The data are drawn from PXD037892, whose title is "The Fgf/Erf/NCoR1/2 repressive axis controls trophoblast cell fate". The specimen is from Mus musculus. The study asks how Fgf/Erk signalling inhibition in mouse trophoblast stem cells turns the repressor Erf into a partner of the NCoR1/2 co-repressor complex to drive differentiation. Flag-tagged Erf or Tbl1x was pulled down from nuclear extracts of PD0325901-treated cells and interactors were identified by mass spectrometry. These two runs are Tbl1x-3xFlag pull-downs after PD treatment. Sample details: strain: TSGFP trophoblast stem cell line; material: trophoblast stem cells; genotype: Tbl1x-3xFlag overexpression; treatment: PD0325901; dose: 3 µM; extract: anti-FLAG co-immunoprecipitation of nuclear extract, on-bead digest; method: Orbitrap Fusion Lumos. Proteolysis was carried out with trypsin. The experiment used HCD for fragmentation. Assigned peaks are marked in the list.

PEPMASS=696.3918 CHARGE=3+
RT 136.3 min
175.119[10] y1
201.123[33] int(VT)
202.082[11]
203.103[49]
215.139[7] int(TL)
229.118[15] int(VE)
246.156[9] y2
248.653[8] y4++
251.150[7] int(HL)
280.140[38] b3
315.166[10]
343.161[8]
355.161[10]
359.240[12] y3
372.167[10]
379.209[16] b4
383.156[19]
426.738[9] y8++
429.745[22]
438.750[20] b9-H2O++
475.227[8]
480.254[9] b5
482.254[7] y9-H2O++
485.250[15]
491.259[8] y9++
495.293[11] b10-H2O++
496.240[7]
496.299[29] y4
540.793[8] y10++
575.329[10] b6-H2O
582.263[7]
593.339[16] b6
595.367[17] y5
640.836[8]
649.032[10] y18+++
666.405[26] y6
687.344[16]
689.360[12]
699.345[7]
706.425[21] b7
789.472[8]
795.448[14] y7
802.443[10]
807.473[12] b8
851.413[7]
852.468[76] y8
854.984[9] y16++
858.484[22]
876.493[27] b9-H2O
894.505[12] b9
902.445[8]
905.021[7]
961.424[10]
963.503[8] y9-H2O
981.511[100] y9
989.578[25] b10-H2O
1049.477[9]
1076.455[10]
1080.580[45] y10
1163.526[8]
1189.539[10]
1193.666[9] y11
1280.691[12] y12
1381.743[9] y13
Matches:
1. AAHVTLLTSLVEGEAVHLAR: 99%
Chemical formula: C92H155N27O28; Precursor error: +0.0 ppm; From protein: Transcription factor AP-2 gamma (Tfap2c, Q61312); Species: Mus musculus; Observed mass: 2086.154 Da; Order taken from the database: none